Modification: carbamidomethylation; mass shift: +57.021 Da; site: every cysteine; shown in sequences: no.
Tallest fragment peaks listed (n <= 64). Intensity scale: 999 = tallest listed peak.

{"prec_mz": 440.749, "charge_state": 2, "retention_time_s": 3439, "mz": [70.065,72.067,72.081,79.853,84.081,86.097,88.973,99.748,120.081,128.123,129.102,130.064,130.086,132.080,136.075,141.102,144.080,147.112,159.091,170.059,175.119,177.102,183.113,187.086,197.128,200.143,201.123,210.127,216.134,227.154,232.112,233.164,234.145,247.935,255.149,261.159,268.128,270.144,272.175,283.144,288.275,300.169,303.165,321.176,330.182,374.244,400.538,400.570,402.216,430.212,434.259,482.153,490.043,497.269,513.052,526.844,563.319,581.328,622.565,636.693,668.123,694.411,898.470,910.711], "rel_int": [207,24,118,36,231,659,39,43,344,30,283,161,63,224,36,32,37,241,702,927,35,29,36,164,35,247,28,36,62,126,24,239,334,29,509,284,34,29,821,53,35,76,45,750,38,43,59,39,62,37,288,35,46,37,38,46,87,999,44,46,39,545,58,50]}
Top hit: WIFLSSK (firm)
Modifications: none; Elemental formula: C44H65N9O10; Cleavages seen: 6 of 6; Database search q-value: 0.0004; Order not fixed by the main ion series: none
Identified fragments: 147.11 -> y1 | 234.15 -> y2 | 321.18 -> y3 | 434.26 -> y4 | 581.33 -> y5 | 694.41 -> y6 | 300.17 -> b2 | 129.10 -> y1-H2O | 130.09 -> y1-NH3 | 216.13 -> y2-H2O | 303.17 -> y3-H2O | 563.32 -> y5-H2O | 272.18 -> a2 | 183.11 -> int(LS-H2O) | 201.12 -> int(LS) | 233.16 -> int(IF-CO) | 261.16 -> int(IF) | 374.24 -> int(IFL) | 84.08 -> imm(K-NH3) | 86.10 -> imm(L/I) | 120.08 -> imm(F) | 159.09 -> imm(W)

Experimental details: The origin of the sample is Schistosoma mansoni. Recorded for this sample: material: esophageal fragment of adult worm; time: adult, 45 days after mouse infection. Protease: trypsin. Instrument: Q Exactive HF.